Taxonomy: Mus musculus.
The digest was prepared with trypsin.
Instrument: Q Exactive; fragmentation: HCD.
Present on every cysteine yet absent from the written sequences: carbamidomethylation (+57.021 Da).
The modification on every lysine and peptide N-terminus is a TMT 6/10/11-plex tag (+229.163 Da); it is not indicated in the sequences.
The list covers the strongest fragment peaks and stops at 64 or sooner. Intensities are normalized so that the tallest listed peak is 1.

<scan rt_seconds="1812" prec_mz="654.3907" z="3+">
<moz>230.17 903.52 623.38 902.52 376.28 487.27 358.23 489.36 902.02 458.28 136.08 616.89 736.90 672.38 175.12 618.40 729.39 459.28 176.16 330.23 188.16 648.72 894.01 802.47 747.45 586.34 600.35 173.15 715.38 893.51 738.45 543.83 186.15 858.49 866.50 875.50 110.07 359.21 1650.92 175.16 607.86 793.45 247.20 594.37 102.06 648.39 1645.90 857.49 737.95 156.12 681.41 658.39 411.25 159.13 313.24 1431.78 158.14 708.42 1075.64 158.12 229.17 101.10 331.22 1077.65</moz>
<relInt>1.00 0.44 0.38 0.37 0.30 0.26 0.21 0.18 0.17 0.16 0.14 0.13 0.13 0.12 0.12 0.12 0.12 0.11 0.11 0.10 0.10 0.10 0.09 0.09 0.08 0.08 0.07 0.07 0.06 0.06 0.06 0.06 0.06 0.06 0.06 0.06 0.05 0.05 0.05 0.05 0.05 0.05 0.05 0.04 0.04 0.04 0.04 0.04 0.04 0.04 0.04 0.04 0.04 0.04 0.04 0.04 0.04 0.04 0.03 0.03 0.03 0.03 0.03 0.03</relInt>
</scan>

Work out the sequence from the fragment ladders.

Precursor m/z 654.3907, charge 3+, neutral mass 1960.150 Da.

y fragments, read from the C-terminus, starting with one water and one proton (19.018):
y1 376.28: +357.26 = K(+229.16)
y2 489.36: +113.08 = L/I
y3 618.40: +129.04 = E
y4 747.45: +129.05 = E
y5 875.50: +128.05 = Q
MH+ minus the last y ion: 1085.66 = a stretch that the mass alone does not identify

b-ion series, N-terminus onward, starting at 1.007 (a proton):
b1 358.23: +357.22 = Q with the terminal +229.16
b2 487.27: +129.04 = E
b3 600.35: +113.08 = L/I
b4 729.39: +129.04 = E

Joining the ladders at b 729.39 and y 875.50: 357.27 = K(+229.16)

The spectrum matches QELEKQEELK, whose calculated mass is 1960.145 Da. The masses do not tell L from I, so that choice is not read from the ladders.

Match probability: 99%
Peak identities:
- 230.17: whole tag
- 376.28: y1
- 487.27: b2
- 358.23: b1
- 489.36: y2
- 616.89: y6^2
- 736.90: b8^2
- 672.38: b7^2
- 618.40: y3
- 729.39: b4
- 459.28: a2
- 330.23: a1
- 648.72: precursor-NH3^3
- 802.47: y9^2
- 747.45: y4
- 600.35: b3
- 738.45: y8^2 13C
- 543.83: b5^2
- 875.50: y5
- 607.86: b6^2
- 793.45: b9^2
- 102.06: imm(E)
- 648.39: precursor-H2O^3
- 857.49: y5-H2O
- 737.95: y8^2
- 681.41: y7^2